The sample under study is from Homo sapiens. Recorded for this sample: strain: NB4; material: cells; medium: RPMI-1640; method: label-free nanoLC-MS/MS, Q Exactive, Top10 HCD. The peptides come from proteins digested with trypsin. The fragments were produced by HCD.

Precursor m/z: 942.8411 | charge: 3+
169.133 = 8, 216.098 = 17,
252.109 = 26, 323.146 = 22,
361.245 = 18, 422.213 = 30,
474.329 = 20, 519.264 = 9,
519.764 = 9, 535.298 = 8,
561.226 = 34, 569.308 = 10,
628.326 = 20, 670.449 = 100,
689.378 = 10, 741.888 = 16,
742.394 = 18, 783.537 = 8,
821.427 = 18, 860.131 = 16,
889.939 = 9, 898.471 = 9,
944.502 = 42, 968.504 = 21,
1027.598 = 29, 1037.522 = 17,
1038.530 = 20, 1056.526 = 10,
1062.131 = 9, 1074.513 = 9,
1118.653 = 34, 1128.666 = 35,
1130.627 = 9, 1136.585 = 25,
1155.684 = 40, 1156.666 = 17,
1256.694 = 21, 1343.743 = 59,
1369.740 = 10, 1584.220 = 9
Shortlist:
1. NHAVLTANFSVTNLSQTDEIPVLTLK isolated at M+1 [90%]
Monoisotopic mass: 2824.4971 Da
Cleavages seen: 13 of 25
Organism: Homo sapiens
Annotated peaks: 216.098 is internal TN; 252.109 is b(2); 323.146 is b(3); 361.245 is y(3); 422.213 is b(4); 474.329 is y(4); 519.264 is b(10)-H2O²⁺; 519.764 is b(10)-H2O²⁺+i; 535.298 is b(5); 628.326 is b(12)²⁺; 670.449 is y(6); 689.378 is b(7)-H2O; 741.888 is b(14)²⁺; 742.394 is b(14)²⁺+i; 783.537 is y(7); 821.427 is b(8); 968.504 is b(9); 1027.598 is y(9); 1037.522 is b(10)-H2O; 1038.530 is b(10)-H2O+i; 1136.585 is b(11)-H2O; 1343.743 is y(12)